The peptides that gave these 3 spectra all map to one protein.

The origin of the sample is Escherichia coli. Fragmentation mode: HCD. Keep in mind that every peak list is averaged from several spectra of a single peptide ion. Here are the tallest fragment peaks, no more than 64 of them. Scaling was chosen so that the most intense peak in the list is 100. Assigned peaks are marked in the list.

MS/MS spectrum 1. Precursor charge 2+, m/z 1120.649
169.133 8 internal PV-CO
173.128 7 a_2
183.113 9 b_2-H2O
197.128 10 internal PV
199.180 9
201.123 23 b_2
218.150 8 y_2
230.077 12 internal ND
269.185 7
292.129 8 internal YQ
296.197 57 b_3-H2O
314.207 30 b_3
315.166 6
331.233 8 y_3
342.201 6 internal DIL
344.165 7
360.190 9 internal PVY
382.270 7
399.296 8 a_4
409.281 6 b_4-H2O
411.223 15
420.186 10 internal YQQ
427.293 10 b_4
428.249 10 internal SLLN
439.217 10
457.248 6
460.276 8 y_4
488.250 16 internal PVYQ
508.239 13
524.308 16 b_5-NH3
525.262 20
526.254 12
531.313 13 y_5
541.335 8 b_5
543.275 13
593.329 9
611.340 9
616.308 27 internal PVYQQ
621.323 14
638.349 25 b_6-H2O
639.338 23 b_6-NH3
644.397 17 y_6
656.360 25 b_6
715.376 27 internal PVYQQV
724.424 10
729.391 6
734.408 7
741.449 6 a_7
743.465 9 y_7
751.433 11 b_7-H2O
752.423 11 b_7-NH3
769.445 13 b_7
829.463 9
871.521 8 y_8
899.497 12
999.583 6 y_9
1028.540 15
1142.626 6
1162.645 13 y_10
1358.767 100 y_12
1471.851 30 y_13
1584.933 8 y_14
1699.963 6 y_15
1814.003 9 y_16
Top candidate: LSLLNDILPVYQQVLAELAK
Estimated confidence: secure

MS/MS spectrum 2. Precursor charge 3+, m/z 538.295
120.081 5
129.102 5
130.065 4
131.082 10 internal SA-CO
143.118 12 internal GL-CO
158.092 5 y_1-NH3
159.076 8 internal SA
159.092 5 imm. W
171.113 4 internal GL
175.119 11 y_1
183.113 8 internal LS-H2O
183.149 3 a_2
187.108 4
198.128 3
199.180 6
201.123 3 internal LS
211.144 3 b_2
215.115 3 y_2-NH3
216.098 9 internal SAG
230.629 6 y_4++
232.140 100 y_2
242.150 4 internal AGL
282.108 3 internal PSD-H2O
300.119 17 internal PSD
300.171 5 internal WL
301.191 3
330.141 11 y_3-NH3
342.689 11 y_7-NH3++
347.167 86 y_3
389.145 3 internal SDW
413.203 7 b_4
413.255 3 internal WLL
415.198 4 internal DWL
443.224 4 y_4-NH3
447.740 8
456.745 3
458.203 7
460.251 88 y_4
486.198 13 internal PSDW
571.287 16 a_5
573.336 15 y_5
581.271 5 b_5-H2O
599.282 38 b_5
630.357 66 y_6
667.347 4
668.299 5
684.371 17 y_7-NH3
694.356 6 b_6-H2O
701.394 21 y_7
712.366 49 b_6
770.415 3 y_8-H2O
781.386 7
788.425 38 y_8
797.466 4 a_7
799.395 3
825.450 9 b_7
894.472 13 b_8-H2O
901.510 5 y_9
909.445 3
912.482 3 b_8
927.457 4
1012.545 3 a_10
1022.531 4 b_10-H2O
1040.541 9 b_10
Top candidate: LPSDWLLSAGLIN(deam)GR
Estimated confidence: secure

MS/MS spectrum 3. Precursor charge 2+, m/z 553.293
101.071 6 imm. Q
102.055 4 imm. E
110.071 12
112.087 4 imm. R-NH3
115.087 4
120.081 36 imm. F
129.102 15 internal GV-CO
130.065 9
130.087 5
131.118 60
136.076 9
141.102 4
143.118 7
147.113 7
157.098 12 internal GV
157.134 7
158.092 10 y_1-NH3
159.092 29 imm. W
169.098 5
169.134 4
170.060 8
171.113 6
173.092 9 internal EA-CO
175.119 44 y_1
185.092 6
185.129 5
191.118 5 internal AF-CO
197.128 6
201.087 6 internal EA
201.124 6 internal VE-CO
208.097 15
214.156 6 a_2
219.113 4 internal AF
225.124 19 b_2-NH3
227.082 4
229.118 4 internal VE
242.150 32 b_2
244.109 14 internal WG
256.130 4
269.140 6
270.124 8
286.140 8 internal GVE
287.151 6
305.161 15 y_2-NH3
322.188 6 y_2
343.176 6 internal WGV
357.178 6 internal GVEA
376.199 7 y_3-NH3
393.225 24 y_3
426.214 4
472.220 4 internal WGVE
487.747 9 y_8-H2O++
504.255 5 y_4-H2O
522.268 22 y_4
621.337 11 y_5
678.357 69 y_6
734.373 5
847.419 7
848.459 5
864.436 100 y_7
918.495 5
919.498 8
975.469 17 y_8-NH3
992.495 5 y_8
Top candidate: LQWGVEAFR
Estimated confidence: secure

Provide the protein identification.
5-methyltetrahydropteroyltriglutamate--homocysteine methyltransferase (metE, P25665).

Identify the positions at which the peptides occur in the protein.
LSLLNDILPVYQQVLAELAK (181-200), LPSDWLLSAGLINGR (280-294), LQWGVEAFR (618-626).

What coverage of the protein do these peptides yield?
They cover 6% of the protein, 44 of its 753 residues.